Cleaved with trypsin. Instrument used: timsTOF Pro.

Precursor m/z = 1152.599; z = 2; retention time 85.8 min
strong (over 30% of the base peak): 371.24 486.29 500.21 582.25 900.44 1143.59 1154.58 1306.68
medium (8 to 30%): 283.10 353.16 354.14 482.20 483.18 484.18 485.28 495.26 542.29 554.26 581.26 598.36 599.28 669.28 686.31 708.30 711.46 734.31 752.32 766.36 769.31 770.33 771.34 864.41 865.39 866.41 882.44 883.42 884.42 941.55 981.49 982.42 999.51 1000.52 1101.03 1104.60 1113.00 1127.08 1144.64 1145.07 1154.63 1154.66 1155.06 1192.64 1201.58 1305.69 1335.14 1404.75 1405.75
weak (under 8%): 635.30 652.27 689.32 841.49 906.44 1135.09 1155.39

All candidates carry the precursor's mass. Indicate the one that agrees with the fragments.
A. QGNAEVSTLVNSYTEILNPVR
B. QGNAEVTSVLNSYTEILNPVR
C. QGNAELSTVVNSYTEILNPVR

A - QGNAEVSTLVNSYTEILNPVR.

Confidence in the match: firm, 99%
Fragment assignments:
mz,ion
371.24,y3 +PVR
485.28,y4 +N
598.36,y5 +L
711.46,y6 +I
941.55,y8 +TE
1104.60,y9 +Y
1305.69,y11 +NS
1404.75,y12 +V
500.21,b5
599.28,b6 +V
686.31,b7 +S
900.44,b9 +TL
999.51,b10 +V
283.10,b3-NH3
353.16,b4-H2O
354.14,b4-NH3
482.20,b5-H2O
483.18,b5-NH3
581.26,b6-H2O
582.25,b6-NH3
669.28,b7-NH3
770.33,b8-NH3
882.44,b9-H2O
883.42,b9-NH3
981.49,b10-H2O
1143.59,precursor-H2O²⁺
884.42,b9-NH3 iso1
1405.75,y12 iso1